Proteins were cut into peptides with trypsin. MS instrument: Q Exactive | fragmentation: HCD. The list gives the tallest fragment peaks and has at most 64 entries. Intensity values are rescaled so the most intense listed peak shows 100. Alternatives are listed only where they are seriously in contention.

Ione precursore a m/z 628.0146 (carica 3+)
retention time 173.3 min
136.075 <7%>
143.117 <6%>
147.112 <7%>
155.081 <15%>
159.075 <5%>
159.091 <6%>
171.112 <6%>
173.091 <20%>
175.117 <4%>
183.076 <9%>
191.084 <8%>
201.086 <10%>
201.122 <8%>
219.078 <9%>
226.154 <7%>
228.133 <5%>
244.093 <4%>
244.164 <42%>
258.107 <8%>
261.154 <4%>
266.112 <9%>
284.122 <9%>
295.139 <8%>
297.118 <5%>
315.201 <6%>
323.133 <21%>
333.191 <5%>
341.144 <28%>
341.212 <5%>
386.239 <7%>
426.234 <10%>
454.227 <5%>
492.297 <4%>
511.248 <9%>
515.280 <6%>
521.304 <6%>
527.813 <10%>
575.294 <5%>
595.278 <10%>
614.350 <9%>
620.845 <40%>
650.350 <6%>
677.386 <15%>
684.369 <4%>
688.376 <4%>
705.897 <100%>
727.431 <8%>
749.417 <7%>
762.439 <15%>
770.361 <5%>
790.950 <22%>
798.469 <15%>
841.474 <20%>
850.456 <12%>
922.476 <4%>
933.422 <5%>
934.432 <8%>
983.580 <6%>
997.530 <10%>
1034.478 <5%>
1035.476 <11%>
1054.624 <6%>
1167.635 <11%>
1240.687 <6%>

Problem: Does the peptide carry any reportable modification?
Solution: Yes. The peptide carries the following: carbamidomethylation on K11.

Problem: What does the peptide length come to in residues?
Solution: Peptide length = 19 residues.

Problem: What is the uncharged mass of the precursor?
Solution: The calculation (m/z − 1.00728) × 3 returns 1881.022 Da.

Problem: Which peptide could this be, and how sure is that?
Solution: EATGLGLGEAK(+57.02)ALVEAAPK (prob. 90%)

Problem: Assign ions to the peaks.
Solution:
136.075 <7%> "unknown"
143.117 <6%> "internal GL-CO"
147.112 <7%> "y_1"
155.081 <15%> "unknown"
159.075 <5%> "internal TG"
159.091 <6%> "unknown"
171.112 <6%> "internal GL"
173.091 <20%> "a_2"
175.117 <4%> "unknown"
183.076 <9%> "b_2-H2O"
191.084 <8%> "unknown"
201.086 <10%> "b_2"
201.122 <8%> "unknown"
219.078 <9%> "unknown"
226.154 <7%> "y_2-H2O"
228.133 <5%> "internal GLG"
244.093 <4%> "unknown"
244.164 <42%> "y_2"
258.107 <8%> "internal GEA"
261.154 <4%> "unknown"
266.112 <9%> "unknown"
284.122 <9%> "b_3-H2O"
295.139 <8%> "unknown"
297.118 <5%> "unknown"
315.201 <6%> "y_3"
323.133 <21%> "unknown"
333.191 <5%> "unknown"
341.144 <28%> "b_4-H2O"
341.212 <5%> "unknown"
386.239 <7%> "y_4"
426.234 <10%> "unknown"
454.227 <5%> "b_5-H2O"
492.297 <4%> "y_9++"
511.248 <9%> "b_6-H2O"
515.280 <6%> "y_5"
521.304 <6%> "unknown"
527.813 <10%> "y_10++"
575.294 <5%> "unknown"
595.278 <10%> "unknown"
614.350 <9%> "y_6"
620.845 <40%> "y_12++"
650.350 <6%> "unknown"
677.386 <15%> "y_13++"
684.369 <4%> "unknown"
688.376 <4%> "unknown"
705.897 <100%> "y_14++"
727.431 <8%> "y_7"
749.417 <7%> "unknown"
762.439 <15%> "y_15++"
770.361 <5%> "unknown"
790.950 <22%> "y_16++"
798.469 <15%> "y_8"
841.474 <20%> "y_17++"
850.456 <12%> "unknown"
922.476 <4%> "unknown"
933.422 <5%> "unknown"
934.432 <8%> "unknown"
983.580 <6%> "y_9"
997.530 <10%> "unknown"
1034.478 <5%> "unknown"
1035.476 <11%> "unknown"
1054.624 <6%> "y_10"
1167.635 <11%> "unknown"
1240.687 <6%> "y_12"

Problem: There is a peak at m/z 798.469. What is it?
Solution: The peak at m/z 798.469 comes from y_8, that is, the last 8 residues (ALVEAAPK), charge 1+.

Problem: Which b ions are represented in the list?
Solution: b2.

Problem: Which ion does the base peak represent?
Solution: Ion y_14++ is the peak at m/z 705.897: the last 14 residues (GLGEAKALVEAAPK), charge 2+.